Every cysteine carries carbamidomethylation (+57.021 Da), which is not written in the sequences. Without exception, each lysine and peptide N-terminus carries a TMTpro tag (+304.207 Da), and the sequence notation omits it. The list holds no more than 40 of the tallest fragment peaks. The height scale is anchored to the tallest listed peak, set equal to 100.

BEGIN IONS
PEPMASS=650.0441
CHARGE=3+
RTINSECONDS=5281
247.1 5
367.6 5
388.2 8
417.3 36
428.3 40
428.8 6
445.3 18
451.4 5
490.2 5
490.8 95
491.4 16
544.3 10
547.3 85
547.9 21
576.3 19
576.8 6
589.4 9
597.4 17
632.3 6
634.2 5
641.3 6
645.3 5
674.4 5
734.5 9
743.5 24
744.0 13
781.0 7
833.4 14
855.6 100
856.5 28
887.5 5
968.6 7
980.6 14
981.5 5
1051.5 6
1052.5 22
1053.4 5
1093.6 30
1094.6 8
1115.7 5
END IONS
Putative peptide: TAEQVFIPLTVGGGVR
Conf.: 99%
Chemical formula: C82[13C]7H147N21[15N]2O25; Theoretical neutral mass: 1947.1114 Da; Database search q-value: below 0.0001; Organism: Streptomyces formicae; Measured neutral mass: 1947.110 Da; Order taken from the database: T1-Q4, P8-L9, G13-V15
Identified fragments:
y4: 388.2
y5 +G: 445.3
y6 +V: 544.3
y7 +T: 645.3
y9 +PL: 855.6
y9++: 428.3
y10 +I: 968.6
y11 +F: 1115.7
b4: 734.5
b5 +V: 833.4
b5++: 417.3
b6 +F: 980.6
b6++: 490.8
b7 +I: 1093.6
b7++: 547.3
b12++: 781.0
b15++ +GGV: 887.5
b11-H2O++: 743.5
y9 13C: 856.5
b6 13C: 981.5
b7 13C: 1094.6

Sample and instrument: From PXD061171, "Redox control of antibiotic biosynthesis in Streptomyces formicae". The sample was prepared from Streptomyces formicae. Experimental condition: material: whole-cell biomass; medium: SFM agar; time: 5 days growth. The digestion used trypsin. For these measurements the instrument was Orbitrap Eclipse and fragmentation was done by CID. MS2 resolution: low (0.5 m/z tolerance).